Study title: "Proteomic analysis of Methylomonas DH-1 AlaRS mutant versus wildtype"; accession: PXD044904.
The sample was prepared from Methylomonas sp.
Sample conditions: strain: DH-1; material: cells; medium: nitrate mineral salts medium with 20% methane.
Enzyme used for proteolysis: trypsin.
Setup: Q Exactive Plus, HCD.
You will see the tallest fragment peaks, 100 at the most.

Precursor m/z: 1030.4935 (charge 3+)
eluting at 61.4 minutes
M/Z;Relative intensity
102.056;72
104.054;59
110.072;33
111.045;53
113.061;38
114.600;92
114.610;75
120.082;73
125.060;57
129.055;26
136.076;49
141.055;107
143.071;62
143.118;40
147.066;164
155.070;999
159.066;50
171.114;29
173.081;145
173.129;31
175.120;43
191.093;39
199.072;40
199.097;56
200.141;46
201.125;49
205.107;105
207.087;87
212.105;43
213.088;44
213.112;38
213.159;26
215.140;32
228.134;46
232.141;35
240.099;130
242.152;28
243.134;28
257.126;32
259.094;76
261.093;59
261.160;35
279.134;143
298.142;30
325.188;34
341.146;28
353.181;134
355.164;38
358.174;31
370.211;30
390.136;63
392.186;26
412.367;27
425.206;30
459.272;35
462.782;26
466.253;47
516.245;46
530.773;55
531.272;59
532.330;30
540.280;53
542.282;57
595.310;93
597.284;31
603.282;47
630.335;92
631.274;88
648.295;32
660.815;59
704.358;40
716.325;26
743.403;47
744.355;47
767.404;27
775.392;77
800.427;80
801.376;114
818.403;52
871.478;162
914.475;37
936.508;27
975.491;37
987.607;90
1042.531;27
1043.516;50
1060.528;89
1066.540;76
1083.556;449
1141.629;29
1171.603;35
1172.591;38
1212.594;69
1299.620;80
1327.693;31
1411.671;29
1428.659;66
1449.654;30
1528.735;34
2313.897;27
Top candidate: (+57.02)-QALYDLGLEMEELVESEPDAGLGNGGLGR [possible]
Neutral mass: 3088.459 Da
Identified fragments: imm E at 102.056, imm M at 104.054, imm Y at 136.076, y1 at 175.120, int(GLG) at 228.134, y2 at 232.141, b2-NH3 at 240.099, int(AGL) at 242.152, b2 at 257.126, int(PDAG) at 341.146, b3-NH3 at 353.181, b3 at 370.211, int(EME) at 390.136, y5 at 459.272, b4-NH3 at 516.245, y12^2 at 542.282, y7 at 630.335, b5-NH3 at 631.274, b5 at 648.295, y8 at 743.403, b6-NH3 at 744.355, y9 at 800.427, b7-NH3 at 801.376, b7 at 818.403, y10 at 871.478, b8-NH3 at 914.475, b9-H2O at 1042.531, b9-NH3 at 1043.516, b9 at 1060.528, y12-NH3 at 1066.540, y12 at 1083.556, y13 at 1212.594, y14 at 1299.620, y15-NH3 at 1411.671, y15 at 1428.659, b12 at 1449.654